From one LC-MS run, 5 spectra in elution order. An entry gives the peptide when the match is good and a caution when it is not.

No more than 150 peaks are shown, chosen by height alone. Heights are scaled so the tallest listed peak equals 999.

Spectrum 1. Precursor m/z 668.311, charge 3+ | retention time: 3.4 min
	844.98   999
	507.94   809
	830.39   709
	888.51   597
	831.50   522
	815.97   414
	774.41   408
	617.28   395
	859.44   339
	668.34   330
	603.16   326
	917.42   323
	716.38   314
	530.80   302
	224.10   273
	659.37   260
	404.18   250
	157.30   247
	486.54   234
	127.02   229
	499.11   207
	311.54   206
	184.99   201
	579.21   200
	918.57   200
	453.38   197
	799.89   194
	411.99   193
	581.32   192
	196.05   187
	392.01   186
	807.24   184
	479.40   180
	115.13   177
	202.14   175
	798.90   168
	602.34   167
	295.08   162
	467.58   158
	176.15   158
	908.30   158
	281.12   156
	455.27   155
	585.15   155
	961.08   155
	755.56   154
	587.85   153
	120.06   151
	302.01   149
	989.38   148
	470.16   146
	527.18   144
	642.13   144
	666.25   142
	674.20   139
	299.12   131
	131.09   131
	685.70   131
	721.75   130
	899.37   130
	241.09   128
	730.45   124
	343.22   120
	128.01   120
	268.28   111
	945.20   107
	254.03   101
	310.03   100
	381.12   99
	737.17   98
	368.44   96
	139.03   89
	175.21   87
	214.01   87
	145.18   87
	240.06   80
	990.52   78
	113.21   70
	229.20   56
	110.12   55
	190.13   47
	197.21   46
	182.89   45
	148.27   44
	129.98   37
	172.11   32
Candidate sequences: no confident match

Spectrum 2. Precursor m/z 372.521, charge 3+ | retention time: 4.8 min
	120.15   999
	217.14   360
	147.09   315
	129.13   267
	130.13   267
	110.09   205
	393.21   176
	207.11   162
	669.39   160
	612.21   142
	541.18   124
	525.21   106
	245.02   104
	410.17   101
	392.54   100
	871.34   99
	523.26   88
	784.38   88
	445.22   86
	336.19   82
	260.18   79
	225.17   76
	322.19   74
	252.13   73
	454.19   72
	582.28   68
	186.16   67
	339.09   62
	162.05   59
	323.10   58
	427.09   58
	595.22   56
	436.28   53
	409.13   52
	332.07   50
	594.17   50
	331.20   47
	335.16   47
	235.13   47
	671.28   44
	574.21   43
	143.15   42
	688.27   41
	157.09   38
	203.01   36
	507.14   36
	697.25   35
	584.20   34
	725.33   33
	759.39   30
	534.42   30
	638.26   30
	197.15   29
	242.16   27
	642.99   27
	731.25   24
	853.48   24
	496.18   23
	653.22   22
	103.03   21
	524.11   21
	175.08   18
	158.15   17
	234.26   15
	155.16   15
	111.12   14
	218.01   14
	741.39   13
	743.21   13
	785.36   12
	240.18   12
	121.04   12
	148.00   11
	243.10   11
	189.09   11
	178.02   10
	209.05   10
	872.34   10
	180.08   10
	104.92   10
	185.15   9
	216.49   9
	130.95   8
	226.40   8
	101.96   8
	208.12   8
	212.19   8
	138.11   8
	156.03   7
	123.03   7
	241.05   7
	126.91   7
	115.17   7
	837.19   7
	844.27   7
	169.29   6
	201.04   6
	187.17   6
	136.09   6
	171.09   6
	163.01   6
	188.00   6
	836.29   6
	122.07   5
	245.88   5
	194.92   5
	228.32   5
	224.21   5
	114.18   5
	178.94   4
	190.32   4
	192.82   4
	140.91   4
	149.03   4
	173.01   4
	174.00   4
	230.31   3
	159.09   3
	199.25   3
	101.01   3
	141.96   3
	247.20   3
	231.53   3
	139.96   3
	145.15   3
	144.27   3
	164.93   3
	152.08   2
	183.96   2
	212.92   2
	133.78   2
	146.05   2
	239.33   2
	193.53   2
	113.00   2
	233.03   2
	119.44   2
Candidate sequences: no peptide assigned

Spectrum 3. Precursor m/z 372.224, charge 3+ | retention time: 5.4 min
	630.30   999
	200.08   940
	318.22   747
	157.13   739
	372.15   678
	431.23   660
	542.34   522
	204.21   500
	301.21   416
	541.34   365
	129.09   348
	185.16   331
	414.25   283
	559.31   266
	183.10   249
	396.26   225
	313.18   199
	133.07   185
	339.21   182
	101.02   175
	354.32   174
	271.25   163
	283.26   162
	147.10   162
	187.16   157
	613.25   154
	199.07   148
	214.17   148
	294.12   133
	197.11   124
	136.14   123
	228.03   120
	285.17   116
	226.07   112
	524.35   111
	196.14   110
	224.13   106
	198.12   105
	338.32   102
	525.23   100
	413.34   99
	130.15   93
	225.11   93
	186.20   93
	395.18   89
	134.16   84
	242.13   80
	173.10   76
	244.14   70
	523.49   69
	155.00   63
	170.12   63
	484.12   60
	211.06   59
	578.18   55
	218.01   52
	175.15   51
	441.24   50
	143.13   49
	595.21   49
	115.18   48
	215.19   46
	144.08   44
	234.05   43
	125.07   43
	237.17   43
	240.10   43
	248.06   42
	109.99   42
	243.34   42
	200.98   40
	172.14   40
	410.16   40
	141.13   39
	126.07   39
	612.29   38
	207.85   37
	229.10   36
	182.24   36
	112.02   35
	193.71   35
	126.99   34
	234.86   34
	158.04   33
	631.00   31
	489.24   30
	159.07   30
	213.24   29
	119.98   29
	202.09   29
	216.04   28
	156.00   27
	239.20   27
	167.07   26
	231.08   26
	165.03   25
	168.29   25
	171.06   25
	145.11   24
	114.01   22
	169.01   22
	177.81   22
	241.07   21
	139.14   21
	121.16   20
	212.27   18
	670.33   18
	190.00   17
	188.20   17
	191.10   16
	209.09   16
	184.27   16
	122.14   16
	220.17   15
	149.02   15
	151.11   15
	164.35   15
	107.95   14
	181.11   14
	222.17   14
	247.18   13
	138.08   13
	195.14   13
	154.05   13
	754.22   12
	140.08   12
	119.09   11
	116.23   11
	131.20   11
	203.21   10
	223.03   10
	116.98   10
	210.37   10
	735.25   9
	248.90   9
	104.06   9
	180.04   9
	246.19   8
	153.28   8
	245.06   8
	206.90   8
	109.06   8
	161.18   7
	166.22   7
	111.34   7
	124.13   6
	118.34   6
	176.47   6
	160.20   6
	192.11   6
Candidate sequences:
  QAGRKVTLIE (outside chance, 20%)
  ALQQLLFPGK (outside chance, 15%)
Fragment assignments under the best match: 172.14 -> a_2; 183.10 -> b_2-NH3; 200.08 -> b_2; 271.25 -> b_5²⁺; 395.18 -> b_4-H2O; 396.26 -> b_4-NH3; 413.34 -> b_4; 541.34 -> b_5

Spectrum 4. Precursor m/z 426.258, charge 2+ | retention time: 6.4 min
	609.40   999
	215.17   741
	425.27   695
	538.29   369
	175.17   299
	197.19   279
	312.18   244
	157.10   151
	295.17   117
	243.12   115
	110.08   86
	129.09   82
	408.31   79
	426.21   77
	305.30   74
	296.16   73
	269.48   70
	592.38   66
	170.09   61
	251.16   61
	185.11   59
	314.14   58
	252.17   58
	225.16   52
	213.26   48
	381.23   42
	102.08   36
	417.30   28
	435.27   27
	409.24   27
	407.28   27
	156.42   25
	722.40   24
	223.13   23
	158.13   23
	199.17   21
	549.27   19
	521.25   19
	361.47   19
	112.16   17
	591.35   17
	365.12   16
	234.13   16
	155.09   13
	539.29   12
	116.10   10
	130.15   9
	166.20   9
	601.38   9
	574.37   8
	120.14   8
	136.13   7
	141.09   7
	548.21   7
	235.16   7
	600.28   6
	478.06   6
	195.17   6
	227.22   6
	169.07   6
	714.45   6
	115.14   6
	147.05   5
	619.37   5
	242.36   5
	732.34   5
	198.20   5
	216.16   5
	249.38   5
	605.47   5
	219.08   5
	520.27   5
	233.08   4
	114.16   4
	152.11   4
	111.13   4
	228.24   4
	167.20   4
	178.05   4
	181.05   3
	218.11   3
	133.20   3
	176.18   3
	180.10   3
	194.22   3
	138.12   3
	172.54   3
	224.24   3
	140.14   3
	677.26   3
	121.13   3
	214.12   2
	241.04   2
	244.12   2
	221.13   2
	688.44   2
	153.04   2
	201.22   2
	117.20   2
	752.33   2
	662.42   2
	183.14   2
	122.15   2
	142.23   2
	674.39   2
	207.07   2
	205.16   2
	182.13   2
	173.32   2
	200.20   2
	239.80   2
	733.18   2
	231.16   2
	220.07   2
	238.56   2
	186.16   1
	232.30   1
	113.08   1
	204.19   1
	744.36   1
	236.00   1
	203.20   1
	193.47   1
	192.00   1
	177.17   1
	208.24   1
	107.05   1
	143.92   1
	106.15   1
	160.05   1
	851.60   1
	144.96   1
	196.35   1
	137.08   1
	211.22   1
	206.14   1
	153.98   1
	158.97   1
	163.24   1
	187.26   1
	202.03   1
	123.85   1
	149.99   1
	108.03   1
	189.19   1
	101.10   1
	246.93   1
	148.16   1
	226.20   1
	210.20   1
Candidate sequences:
  EIAILHR (uncertain, 40%)
  EIALLHR (uncertain, 40%)
Fragment assignments under the best match: 102.08 -> a_1; 110.08 -> H immonium; 157.10 -> y_1-H2O; 175.17 -> y_1; 215.17 -> a_2; 225.16 -> b_2-H2O; 243.12 -> b_2; 295.17 -> y_2-NH3; 305.30 -> y_5²⁺; 312.18 -> y_2; 314.14 -> b_3; 407.28 -> y_3-H2O; 408.31 -> y_3-NH3; 417.30 -> precursor-H2O²⁺; 538.29 -> y_4; 539.29 -> y_4 M+1; 592.38 -> y_5-NH3; 609.40 -> y_5; 722.40 -> y_6

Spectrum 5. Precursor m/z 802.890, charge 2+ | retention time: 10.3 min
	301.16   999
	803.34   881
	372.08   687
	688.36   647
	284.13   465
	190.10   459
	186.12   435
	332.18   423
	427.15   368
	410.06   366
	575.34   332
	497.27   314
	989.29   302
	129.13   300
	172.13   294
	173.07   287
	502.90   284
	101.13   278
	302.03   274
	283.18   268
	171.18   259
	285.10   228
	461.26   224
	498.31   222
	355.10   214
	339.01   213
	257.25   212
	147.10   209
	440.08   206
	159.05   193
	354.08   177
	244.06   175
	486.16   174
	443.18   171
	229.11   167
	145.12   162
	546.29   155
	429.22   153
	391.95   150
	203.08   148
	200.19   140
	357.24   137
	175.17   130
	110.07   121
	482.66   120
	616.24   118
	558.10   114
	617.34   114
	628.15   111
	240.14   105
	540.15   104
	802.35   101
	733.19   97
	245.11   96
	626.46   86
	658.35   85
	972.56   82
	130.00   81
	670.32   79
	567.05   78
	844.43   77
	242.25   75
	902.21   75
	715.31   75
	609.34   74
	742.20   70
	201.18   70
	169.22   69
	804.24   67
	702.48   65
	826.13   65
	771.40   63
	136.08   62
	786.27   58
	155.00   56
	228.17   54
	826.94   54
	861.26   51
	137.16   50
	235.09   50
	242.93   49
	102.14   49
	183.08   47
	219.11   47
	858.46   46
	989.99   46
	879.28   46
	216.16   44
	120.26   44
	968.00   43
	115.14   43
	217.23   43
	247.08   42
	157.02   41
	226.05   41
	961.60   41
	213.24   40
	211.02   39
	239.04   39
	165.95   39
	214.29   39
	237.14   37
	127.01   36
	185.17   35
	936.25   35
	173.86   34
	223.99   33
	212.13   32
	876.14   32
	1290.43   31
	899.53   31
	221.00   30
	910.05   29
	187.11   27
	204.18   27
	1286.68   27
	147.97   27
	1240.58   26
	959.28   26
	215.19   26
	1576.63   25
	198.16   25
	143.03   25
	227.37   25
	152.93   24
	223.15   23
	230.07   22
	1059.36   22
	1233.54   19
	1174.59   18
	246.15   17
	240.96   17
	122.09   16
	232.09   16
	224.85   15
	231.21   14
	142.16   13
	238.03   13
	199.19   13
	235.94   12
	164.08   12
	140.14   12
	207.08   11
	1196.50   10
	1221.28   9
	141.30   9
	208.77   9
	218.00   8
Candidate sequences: no reliable match

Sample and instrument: Digestion enzyme: trypsin. The data come from Orbitrap Fusion Lumos. Fragment m/z values are accurate only to about 0.5.